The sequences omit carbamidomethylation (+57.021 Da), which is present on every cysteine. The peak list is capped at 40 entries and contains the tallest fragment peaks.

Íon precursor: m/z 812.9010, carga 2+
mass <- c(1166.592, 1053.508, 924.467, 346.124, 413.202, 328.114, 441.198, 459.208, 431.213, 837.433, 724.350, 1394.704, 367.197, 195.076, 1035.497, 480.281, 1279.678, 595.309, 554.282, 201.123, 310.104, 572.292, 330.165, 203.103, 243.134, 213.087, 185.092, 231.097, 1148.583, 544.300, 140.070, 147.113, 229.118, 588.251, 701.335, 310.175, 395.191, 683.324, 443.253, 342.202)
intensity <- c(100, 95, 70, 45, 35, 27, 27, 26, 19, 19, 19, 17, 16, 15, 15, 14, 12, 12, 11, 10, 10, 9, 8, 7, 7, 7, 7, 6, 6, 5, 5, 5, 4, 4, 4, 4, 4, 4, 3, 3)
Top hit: ETDILESLEDLGYK (very high, 99%)
PTMs: none
Molecular formula: C71H113N15O28
Precursor error: -0.3 ppm
Share of listed intensity explained: 89%
Cleavages seen: 12 of 13
Protein match: Protein FAM98A (FAM98A, Q8NCA5)
Residues: 7-20
Species: Homo sapiens
Cleavage: one end was not made by the enzyme
Stretches of unproven order: E1-T2
Peak annotations: 1166.59 y10; 1053.51 y9; 924.47 y8; 346.12 b3; 328.11 b3-H2O; 441.20 b4-H2O; 459.21 b4; 431.21 a4; 837.43 y7; 724.35 y6; 1394.70 y12; 367.20 y3; 1035.50 y9-H2O; 480.28 y4; 1279.68 y11; 595.31 y5; 554.28 b5-H2O; 201.12 internal SL; 572.29 b5; 330.17 internal TDI; 203.10 a2; 243.13 internal LE; 213.09 b2-H2O; 231.10 b2; 1148.58 y10-H2O; 544.30 a5; 147.11 y1; 229.12 internal DI; 701.34 b6; 310.18 y2; 683.32 b6-H2O; 443.25 internal TDIL; 342.20 internal DIL

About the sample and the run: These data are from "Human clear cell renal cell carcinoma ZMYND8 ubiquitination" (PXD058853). The origin of the sample is Homo sapiens. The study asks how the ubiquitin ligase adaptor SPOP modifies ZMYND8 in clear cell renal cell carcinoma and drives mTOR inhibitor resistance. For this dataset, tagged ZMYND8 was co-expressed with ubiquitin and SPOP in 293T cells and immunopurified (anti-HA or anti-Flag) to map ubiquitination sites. Sample conditions: strain: HEK293T; material: cell lysate immunoprecipitate; genotype: overexpression of tagged ZMYND8, ubiquitin and SPOP. The sample was digested using trypsin. Acquisition was done on LTQ Orbitrap Elite. Fragment m/z values are singly charged equivalents where a charge could be assigned, and as recorded otherwise.